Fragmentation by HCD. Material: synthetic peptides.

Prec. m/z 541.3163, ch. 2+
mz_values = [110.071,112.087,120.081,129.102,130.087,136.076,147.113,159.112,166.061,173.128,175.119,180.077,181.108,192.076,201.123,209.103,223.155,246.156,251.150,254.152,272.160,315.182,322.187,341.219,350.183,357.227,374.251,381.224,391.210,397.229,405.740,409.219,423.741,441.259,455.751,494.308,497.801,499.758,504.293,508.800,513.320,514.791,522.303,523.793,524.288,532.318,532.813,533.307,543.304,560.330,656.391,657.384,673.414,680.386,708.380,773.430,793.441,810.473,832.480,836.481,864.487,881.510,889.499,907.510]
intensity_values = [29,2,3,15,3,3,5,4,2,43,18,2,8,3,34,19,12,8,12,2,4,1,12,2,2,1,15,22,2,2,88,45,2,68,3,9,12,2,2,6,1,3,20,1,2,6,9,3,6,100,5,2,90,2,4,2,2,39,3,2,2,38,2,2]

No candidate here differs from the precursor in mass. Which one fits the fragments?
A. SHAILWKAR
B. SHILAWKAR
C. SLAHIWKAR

SLAHIWKAR, labeled C. Matched fragment ions of the b and y series: 11 for A, 9 for B and 17 for C.

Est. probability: 99%
Matched peaks: {"110.071": "imm H", "112.087": "imm R-NH3", "173.128": "a2", "175.119": "y1", "181.108": "int(AH-CO)", "201.123": "b2", "209.103": "int(AH)", "223.155": "int(HI-CO)", "246.156": "y2", "251.150": "int(HI)", "254.152": "b3-H2O", "272.160": "b3", "315.182": "int(WK)", "322.187": "int(LAH)", "357.227": "y3-NH3", "374.251": "y3", "381.224": "a4", "391.210": "b4-H2O", "397.229": "y6-NH3++", "405.740": "y6++", "409.219": "b4", "441.259": "y7++", "494.308": "a5", "497.801": "y8++", "504.293": "b5-H2O", "522.303": "b5", "543.304": "y4-NH3", "560.330": "y4", "656.391": "y5-NH3", "673.414": "y5", "680.386": "a6", "708.380": "b6", "793.441": "y6-NH3", "810.473": "y6", "836.481": "b7", "864.487": "y7-NH3", "881.510": "y7", "889.499": "b8-H2O", "907.510": "b8"}